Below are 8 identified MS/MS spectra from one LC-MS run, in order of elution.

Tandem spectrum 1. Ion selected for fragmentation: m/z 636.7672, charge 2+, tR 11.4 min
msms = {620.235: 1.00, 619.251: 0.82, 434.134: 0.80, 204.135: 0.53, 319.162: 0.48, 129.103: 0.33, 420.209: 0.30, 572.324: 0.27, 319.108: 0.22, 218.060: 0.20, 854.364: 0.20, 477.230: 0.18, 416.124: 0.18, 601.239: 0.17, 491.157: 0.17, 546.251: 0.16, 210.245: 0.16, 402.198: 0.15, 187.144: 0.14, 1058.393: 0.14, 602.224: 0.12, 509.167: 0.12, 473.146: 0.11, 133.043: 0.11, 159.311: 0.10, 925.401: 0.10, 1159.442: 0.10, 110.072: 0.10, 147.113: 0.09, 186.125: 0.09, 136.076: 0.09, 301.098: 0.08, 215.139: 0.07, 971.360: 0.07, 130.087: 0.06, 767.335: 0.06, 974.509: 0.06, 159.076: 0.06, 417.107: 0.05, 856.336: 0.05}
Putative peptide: ITSDDSDMSSSK
Certainty: 99%
Other possibilities: none
Cleavages seen: 6 of 11; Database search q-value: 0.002; Protein match: Caldesmon-like isoform X1 (LOC116296751, A0A6P8I7L5); Location: 677-688
Peak assignments:
ion	m/z
y1 +K	147.113
y8	856.336
y9 +D	971.360
y10 +S	1058.393
y11 +T	1159.442
b2 +IT	215.139
b6	619.251
y1-H2O	129.103
y1-NH3	130.087
a2	187.144

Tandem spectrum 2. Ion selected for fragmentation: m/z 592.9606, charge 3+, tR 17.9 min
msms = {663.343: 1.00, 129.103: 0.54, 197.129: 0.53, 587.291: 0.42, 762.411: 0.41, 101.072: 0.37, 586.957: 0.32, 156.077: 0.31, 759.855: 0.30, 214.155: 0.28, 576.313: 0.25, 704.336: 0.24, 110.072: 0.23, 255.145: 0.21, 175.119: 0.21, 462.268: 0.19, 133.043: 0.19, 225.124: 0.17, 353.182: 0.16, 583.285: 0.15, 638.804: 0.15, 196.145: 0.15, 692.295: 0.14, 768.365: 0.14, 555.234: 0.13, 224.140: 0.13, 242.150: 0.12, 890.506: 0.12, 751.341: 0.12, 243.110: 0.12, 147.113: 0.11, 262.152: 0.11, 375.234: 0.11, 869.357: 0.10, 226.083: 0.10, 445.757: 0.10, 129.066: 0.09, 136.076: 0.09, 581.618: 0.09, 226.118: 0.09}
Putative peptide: QLQNQC(+57.02)DKVSNSLSR
Certainty: 99%
Other possibilities: none
Cleavages seen: 11 of 14; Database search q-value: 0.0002; Protein match: Tropomyosin-1-like (LOC116307355, A0A6P8J928); Location: 206-220
Peak assignments:
ion	m/z
y1 +R	175.119
y2 +S	262.152
y3 +L	375.234
y4 +S	462.268
y5 +N	576.313
y6 +S	663.343
y7 +V	762.411
y8 +K	890.506
y8^2+	445.757
y10^2+ +C(+57.02)D	583.285
y12^2+ +NQ	704.336
y13^2+ +Q	768.365
b2 +QL	242.150
y11-NH3^2+	638.804
y13-NH3^2+	759.855
b2-H2O	224.140
b2-NH3	225.124
b3-NH3	353.182
b7-H2O	869.357
a1	101.072
a2	214.155
prec-H2O^3+	586.957
prec-NH3^3+	587.291
int(QN)	243.110
C(cam) immonium	133.043

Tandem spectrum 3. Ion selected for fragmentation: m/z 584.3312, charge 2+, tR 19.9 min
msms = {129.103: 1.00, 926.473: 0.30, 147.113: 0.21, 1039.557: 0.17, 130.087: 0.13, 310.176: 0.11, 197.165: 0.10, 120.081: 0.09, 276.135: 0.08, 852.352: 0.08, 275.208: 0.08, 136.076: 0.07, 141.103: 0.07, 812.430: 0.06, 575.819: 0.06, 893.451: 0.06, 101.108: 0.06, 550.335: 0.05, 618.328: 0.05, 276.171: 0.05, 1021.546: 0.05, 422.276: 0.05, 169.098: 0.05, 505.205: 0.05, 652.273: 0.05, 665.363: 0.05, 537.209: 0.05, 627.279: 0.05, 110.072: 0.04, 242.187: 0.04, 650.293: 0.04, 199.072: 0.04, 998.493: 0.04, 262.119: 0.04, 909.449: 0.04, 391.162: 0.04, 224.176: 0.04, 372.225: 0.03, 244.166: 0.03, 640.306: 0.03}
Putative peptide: KINFDQFKK
Certainty: 99%
Other possibilities: none
Cleavages seen: 8 of 8; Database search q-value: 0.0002; Protein match: Tubulin polymerization-promoting protein family member 2-like (LOC116298759, A0A6P8I5G1); Location: 66-74
Peak assignments:
ion	m/z
y1 +K	147.113
y2 +K	275.208
y3 +F	422.276
y4 +Q	550.335
y5 +D	665.363
y6 +F	812.430
y7 +N	926.473
y8 +I	1039.557
b2 +KI	242.187
b5 +NFD	618.328
b7 +QF	893.451
b8 +K	1021.546
y1-H2O	129.103
y1-NH3	130.087
y7-NH3	909.449
b2-H2O	224.176
a1	101.108
prec-NH3^2+	575.819
int(NF)	262.119
int(QF)	276.135
int(FK)	276.171
int(FDQ)	391.162
int(NFDQ)	505.205
F immonium	120.081

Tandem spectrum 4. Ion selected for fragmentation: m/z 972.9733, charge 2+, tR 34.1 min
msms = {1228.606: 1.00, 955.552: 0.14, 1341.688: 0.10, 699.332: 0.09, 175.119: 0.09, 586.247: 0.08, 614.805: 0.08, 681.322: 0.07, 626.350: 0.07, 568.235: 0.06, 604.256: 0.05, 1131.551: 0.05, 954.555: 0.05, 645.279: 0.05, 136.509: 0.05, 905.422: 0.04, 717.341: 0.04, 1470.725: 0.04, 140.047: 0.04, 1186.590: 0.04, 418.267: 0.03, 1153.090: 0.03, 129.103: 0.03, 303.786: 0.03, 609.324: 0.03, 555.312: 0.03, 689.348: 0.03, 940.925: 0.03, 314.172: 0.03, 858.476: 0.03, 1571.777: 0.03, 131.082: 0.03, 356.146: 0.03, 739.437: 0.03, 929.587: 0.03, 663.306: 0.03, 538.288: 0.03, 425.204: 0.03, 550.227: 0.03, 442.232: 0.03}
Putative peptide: GAGTSTEIPGGGSEGYHVLR
Certainty: 90%
Other possibilities: none
Cleavages seen: 6 of 19; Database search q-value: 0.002; Protein match: Golgi reassembly-stacking protein 2-like (LOC116288756, A0A6P8H7J2); Location: 2-21
Peak assignments:
ion	m/z
y1 +R	175.119
y11	1131.551
y12 +P	1228.606
y12^2+	614.805
y13 +I	1341.688
y14 +E	1470.725
y15 +T	1571.777
b7	604.256
b8 +I	717.341
b7-H2O	586.247
b8-H2O	699.332
a8	689.348

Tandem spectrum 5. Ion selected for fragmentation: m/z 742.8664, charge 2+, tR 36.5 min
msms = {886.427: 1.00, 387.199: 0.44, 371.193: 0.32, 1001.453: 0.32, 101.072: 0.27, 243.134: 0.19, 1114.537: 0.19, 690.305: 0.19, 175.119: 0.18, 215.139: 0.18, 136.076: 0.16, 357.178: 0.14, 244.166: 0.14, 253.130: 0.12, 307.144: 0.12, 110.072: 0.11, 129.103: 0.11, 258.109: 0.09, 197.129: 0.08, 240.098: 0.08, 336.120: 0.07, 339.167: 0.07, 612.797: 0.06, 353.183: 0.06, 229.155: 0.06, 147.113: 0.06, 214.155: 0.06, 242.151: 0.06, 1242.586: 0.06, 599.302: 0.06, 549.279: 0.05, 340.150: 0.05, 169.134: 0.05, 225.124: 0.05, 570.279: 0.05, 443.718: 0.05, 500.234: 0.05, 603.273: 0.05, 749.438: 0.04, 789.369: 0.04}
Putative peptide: IEQLDPVSTDPDR
Certainty: 99%
Other possibilities: none
Cleavages seen: 9 of 12; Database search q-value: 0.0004; Protein match: Nesprin-1-like (LOC116308019, A0A6P8J3K3); Location: 8142-8154
Peak assignments:
ion	m/z
y1 +R	175.119
y3 +PD	387.199
y5 +TD	603.273
y6 +S	690.305
y7 +V	789.369
y8 +P	886.427
y8^2+	443.718
y9 +D	1001.453
y10 +L	1114.537
y11 +Q	1242.586
b2 +IE	243.134
b3 +Q	371.193
b5 +LD	599.302
y11-H2O^2+	612.797
b2-H2O	225.124
b3-H2O	353.183
a2	215.139
int(PV-CO)	169.134
int(PV)	197.129
int(QL-CO)	214.155
int(EQ-H2O)	240.098
int(QL)	242.151
int(EQ)	258.109
int(QLD)	357.178
int(PVSTD)	500.234
Q immonium	101.072

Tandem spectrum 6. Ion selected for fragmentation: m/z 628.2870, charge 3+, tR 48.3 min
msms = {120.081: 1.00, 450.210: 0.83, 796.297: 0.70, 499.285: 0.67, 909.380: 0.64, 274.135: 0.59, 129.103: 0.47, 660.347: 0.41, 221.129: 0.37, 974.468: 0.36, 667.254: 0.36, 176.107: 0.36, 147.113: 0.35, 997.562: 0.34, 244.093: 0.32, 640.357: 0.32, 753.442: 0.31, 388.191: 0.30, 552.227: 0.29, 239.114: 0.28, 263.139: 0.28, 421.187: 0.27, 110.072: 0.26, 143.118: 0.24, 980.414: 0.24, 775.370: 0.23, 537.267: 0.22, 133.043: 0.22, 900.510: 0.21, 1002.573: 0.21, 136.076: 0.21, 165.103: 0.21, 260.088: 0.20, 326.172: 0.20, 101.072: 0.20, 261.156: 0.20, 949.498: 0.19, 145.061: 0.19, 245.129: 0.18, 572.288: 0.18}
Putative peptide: HTPGGPLDQAIEDMC(+57.02)NK
Certainty: 99%
Other possibilities: none
Cleavages seen: 13 of 16; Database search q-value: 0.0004; Protein match: Catenin alpha-2-like (LOC116299831, A0A6P8IB19); Location: 365-381
Peak assignments:
ion	m/z
y1 +K	147.113
y2 +N	261.156
y3 +C(+57.02)	421.187
y4 +M	552.227
y5 +D	667.254
y6 +E	796.297
y7 +I	909.380
y8 +A	980.414
b2 +HT	239.114
b5 +PGG	450.210
b6^2+ +P	274.135
b7 +L	660.347
b8 +D	775.370
b8^2+	388.191
b10 +QA	974.468
y1-H2O	129.103
int(DQ)	244.093
int(PLD)	326.172
int(PGGPLD)	537.267
Q immonium	101.072
H immonium	110.072
C(cam) immonium	133.043

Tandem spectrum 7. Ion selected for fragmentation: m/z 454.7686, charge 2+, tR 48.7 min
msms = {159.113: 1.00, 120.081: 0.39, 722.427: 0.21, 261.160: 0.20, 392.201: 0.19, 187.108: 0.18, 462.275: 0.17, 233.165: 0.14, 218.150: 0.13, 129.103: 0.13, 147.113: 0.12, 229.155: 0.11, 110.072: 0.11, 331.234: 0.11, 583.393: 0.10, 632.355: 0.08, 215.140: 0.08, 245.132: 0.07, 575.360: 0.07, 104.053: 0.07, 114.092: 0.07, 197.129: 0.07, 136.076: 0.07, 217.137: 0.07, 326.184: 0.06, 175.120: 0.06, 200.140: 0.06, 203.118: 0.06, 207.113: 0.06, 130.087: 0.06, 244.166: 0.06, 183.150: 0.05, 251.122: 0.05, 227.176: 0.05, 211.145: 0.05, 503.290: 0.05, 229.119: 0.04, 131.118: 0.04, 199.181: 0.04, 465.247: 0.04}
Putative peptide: SVFIMIAK
Certainty: 99%
Other possibilities: none
Cleavages seen: 6 of 7; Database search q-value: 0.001; Protein match: Nesprin-1-like (LOC116308019, A0A6P8J3K3); Location: 1889-1896
Peak assignments:
ion	m/z
y1 +K	147.113
y2 +A	218.150
y3 +I	331.234
y4 +M	462.275
y5 +I	575.360
y6 +F	722.427
b2 +SV	187.108
y1-H2O	129.103
y1-NH3	130.087
y2-H2O	200.140
a2	159.113
int(IM-CO)	217.137
int(FI-CO)	233.165
int(IM)	245.132
int(FI)	261.160
int(FIM)	392.201
M immonium	104.053
F immonium	120.081

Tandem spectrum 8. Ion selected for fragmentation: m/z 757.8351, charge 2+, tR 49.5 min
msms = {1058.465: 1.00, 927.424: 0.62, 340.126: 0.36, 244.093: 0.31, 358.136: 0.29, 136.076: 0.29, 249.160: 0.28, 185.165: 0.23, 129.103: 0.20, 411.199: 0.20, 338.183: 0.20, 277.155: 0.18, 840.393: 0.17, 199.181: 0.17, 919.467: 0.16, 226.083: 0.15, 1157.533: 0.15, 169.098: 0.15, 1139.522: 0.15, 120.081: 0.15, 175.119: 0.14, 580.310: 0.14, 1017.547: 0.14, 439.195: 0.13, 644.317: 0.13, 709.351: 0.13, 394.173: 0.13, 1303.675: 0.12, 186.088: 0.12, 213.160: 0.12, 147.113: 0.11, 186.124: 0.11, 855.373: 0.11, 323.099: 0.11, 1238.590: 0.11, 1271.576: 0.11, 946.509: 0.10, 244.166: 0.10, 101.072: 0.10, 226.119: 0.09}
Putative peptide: ENNVMSMELEYR
Certainty: 99%
Other possibilities: none
Cleavages seen: 9 of 11; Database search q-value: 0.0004; Protein match: ATP synthase subunit b (LOC116289909, A0A6P8HAR8); Location: 163-174
Peak assignments:
ion	m/z
y1 +R	175.119
y2 +Y	338.183
y4 +LE	580.310
y5 +E	709.351
y6 +M	840.393
y7 +S	927.424
y8 +M	1058.465
y9 +V	1157.533
y10 +N	1271.576
b2 +EN	244.093
b3 +N	358.136
y9-H2O	1139.522
b2-H2O	226.083
b3-H2O	340.126
b4-H2O	439.195
Y immonium	136.076

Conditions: The material is from Actinia fragacea. Sample conditions: extract: SDT buffer protein extract, trypsin digest. Protease for the digest: trypsin. Instrument used: Q Exactive HF. Fragmentation used: HCD.